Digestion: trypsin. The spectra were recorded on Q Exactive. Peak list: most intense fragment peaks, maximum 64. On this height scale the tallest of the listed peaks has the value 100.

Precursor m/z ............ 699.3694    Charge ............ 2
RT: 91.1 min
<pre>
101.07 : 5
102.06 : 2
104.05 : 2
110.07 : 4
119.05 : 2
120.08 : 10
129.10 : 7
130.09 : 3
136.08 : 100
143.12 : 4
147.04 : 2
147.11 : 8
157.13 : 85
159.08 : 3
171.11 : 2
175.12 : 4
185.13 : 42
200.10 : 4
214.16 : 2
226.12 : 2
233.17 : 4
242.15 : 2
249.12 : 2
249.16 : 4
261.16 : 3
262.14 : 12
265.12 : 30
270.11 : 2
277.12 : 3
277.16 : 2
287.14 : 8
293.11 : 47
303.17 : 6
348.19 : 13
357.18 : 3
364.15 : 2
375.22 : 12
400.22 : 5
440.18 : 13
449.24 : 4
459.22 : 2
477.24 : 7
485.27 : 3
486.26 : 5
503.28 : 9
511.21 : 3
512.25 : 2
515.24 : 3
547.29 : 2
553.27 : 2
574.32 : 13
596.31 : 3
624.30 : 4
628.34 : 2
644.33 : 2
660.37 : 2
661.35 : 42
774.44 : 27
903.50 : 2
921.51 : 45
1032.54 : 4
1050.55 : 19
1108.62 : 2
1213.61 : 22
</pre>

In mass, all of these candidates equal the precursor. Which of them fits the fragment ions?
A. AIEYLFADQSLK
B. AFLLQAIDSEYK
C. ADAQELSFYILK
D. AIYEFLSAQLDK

(D)

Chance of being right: 99%
Ions assigned: 147.11 [y1]; 262.14 [y2]; 375.22 [y3]; 503.28 [y4]; 574.32 [y5]; 661.35 [y6]; 774.44 [y7]; 921.51 [y8]; 1050.55 [y9]; 1213.61 [y10]; 185.13 [b2]; 348.19 [b3]; 477.24 [b4]; 624.30 [b5]; 129.10 [y1-H2O]; 130.09 [y1-NH3]; 485.27 [y4-H2O]; 486.26 [y4-NH3]; 644.33 [y6-NH3]; 903.50 [y8-H2O]; 1032.54 [y9-H2O]; 459.22 [b4-H2O]; 157.13 [a2]; 449.24 [a4]; 596.31 [a5]; 159.08 [SA internal]; 200.10 [AQ internal]; 214.16 [QL-CO internal]; 233.17 [FL-CO internal]; 242.15 [QL internal]; 249.12 [EF-CO internal]; 249.16 [IY-CO internal]; 261.16 [FL internal]; 265.12 [YE-CO internal]; 277.12 [EF internal]; 277.16 [IY internal]; 287.14 [SAQ internal]; 293.11 [YE internal]; 357.18 [QLD internal]; 400.22 [LSAQ internal]; 440.18 [YEF internal]; 553.27 [IYEF internal]; 101.07 [imm. Q]; 102.06 [imm. E]; 120.08 [imm. F]; 136.08 [imm. Y]